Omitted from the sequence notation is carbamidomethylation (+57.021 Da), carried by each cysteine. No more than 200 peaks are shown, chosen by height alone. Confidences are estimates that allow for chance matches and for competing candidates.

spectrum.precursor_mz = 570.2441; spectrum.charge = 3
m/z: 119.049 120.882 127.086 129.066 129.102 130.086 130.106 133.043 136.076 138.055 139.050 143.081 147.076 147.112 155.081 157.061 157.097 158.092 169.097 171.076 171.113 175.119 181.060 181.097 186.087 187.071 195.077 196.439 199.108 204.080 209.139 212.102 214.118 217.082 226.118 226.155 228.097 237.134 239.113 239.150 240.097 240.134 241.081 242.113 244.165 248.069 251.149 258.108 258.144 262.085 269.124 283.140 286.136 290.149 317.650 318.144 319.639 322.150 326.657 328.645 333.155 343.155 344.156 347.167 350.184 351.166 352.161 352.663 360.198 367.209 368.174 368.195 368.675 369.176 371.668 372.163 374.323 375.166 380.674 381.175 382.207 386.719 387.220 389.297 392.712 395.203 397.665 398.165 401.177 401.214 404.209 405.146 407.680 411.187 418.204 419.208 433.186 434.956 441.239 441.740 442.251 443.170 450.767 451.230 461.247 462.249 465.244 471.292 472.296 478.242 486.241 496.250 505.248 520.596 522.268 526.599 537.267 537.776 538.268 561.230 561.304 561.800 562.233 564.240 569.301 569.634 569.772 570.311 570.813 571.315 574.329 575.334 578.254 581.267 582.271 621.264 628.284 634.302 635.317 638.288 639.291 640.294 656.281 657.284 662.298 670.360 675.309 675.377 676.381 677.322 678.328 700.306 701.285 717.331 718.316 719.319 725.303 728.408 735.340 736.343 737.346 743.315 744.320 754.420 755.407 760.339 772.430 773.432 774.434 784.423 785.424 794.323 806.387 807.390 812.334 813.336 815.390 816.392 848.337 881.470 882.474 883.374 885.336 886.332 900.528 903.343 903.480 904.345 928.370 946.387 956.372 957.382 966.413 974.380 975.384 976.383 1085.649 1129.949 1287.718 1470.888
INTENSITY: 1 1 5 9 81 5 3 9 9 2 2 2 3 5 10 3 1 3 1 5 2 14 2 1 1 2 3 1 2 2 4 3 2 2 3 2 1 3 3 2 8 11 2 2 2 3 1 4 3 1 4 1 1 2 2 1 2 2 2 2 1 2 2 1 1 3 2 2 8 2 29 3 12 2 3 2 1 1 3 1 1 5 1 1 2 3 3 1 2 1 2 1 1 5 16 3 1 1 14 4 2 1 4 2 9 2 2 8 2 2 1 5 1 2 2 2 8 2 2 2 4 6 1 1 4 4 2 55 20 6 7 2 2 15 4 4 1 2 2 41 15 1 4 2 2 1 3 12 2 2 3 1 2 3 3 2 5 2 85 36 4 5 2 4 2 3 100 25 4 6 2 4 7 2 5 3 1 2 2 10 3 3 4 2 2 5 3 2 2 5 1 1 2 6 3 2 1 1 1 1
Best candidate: GSIHTCSCAPGYGGER (0.99)
Molecular formula: C68H105N23O25S2
Mass error: +0.7 ppm
Explained intensity: 37%
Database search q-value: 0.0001
Observed mass: 1707.710 Da
Order not fixed by the main ion series: G1-I3, G14-E15
Peak identities:
175.119: y1
181.097: y3++
418.204: y4
581.267: y5
638.288: y6
735.340: y7
368.174: y7++
966.413: y9
258.144: b3
395.203: b4
496.250: b5
656.281: b6
328.645: b6++
743.315: b7
372.163: b7++
903.343: b8
974.380: b9
158.092: y1-NH3
401.177: y4-NH3
621.264: y6-NH3
717.331: y7-H2O
718.316: y7-NH3
240.134: b3-H2O
478.242: b5-H2O
319.639: b6-H2O++
725.303: b7-H2O
885.336: b8-H2O
443.170: b8-H2O++
956.372: b9-H2O
367.209: a4
628.284: a6
946.387: a9
564.240: prec-H2O+++
226.118: internal-APG
318.144: internal-PGY
375.166: internal-PGYG
561.230: internal-PGYGGE
133.043: immonium C(cam)
136.076: immonium Y
368.675: y7++ isotope
369.176: y7++ 2nd isotope
419.208: y4 isotope
562.233: internal-PGYGGE isotope
582.271: y5 isotope
639.291: y6 isotope
640.294: y6 2nd isotope
657.284: b6 isotope
719.319: y7-NH3 isotope
736.343: y7 isotope
737.346: y7 2nd isotope
744.320: b7 isotope
904.345: b8 isotope
957.382: b9-H2O isotope
975.384: b9 isotope
976.383: b9 2nd isotope

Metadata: The biological source of the sample is Sparus aurata. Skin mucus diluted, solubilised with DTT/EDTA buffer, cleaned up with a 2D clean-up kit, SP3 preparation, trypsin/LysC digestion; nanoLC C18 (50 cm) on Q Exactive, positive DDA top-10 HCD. Sample details: material: skin mucus; treatment: hypoxia. The proteins underwent trypsin digestion. Spectrometer: Q Exactive.